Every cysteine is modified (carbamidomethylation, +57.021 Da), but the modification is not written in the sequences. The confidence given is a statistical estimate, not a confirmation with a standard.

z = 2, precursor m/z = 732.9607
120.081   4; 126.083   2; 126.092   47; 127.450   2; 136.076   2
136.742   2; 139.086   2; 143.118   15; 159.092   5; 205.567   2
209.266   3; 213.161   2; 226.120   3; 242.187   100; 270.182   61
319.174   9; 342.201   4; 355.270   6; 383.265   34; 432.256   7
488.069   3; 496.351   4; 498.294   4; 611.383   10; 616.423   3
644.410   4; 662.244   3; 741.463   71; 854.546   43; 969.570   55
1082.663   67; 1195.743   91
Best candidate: [Acetyl]-KVILDLPLVIGSR - 90% / K[Acetyl]VILDLPLVIGSR - 10%
Molecular formula: C68H121N17O18
Mass error: -0.5 ppm
Matched intensity: 87%
Backbone bonds with an ion: 8 of 12
Neutral mass: 1463.907 Da
Peaks accounted for, taking the likeliest candidate:
mz,ion
319.174,y3
432.256,y4
644.410,y6
741.463,y7
854.546,y8
969.570,y9
1082.663,y10
1195.743,y11
270.182,b2
383.265,b3
496.351,b4
611.383,b5
143.118,a1
242.187,a2
355.270,a3
213.161,internal VI
342.201,internal ILD

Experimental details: The sample comes from Homo sapiens. The proteins had been digested by trypsin. How were the ions fragmented? By HCD.